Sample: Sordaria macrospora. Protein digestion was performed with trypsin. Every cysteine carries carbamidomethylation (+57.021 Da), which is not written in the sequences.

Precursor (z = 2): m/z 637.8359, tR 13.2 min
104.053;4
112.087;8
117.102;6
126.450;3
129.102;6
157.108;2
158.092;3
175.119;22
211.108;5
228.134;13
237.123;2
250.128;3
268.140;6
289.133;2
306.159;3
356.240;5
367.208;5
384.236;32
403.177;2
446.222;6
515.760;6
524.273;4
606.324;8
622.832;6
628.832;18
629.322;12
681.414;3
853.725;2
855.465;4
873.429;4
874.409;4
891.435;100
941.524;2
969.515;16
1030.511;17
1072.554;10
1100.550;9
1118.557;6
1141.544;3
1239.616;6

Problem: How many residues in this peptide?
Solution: Its length is 11 residues.

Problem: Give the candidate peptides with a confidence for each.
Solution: VQRPSLSSNMR
Chance of being right: 0.99
Competing matches: nothing close

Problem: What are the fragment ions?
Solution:
104.05  immonium M
112.09  immonium R-NH3
157.11  y1-H2O
158.09  y1-NH3
175.12  y1
211.11  b2-NH3
228.13  b2
289.13  y2-NH3
306.16  y2
356.24  a3
367.21  b3-NH3
384.24  b3
403.18  y3-NH3
446.22  y8^2
515.76  y9-NH3^2
524.27  y9^2
628.83  parent-H2O^2
629.32  parent-NH3^2
855.47  b8
873.43  y8-H2O
874.41  y8-NH3
891.44  y8
969.52  b9
1030.51  y9-NH3
1072.55  a10
1100.55  b10

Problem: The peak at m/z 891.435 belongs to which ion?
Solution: m/z 891.435 is identified as y8, representing the last 8 residues (PSLSSNMR), charge 1+.

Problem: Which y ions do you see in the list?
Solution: y1, y2, y8 and y9.